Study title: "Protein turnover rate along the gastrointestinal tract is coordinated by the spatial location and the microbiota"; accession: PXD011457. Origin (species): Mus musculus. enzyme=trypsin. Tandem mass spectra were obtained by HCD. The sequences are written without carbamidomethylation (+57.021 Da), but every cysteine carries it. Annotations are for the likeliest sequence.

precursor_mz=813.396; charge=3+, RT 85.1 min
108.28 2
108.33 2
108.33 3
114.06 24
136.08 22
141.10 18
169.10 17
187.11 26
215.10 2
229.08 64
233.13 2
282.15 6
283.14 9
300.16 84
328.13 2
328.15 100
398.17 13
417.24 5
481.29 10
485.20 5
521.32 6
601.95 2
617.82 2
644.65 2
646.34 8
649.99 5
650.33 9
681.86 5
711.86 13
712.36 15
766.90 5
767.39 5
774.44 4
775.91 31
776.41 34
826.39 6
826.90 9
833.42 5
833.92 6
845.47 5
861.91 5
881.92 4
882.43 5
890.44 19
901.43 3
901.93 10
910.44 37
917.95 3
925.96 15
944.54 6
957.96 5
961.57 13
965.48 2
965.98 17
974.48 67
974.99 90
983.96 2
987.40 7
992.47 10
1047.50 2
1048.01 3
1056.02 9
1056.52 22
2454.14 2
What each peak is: {"y4": 521.32, "y8": 961.57, "y8^2+": 481.29, "y11^2+": 646.34, "y12^2+": 681.86, "y14^2+": 775.91, "y15^2+": 833.42, "y16^2+": 890.44, "y17^2+": 925.96, "y18^2+": 974.48, "y19^2+": 1056.02, "b1": 114.06, "b2": 229.08, "b3": 328.15, "y6-NH3": 774.44, "y7-NH3": 845.47, "y8-NH3": 944.54, "y14-H2O^2+": 766.90, "y14-NH3^2+": 767.39, "y16-NH3^2+": 881.92, "y18-H2O^2+": 965.48, "y18-NH3^2+": 965.98, "y19-NH3^2+": 1047.50, "a3": 300.16, "int(PA-CO)": 141.10, "int(PA)": 169.10, "int(DV-CO)": 187.11, "int(DV)": 215.10, "int(PAN)": 283.14, "int(PAND)": 398.17, "int(PANDS)": 485.20, "imm Y": 136.08, "y14^2+ 13C": 776.41, "y15^2+ 13C": 833.92, "y16-NH3^2+ 13C": 882.43, "y18^2+ 13C": 974.99, "y19-NH3^2+ 13C": 1048.01, "y19^2+ 13C": 1056.52}
Ranked matches: {"(+42.01)-ADVYPANDSTASQDVANRFARK": 0.99}
Calculated mass: 2437.1622 Da
Intensity explained: 82%
Backbone bonds with an ion: 12 of 21
Neutral mass: 2437.166 Da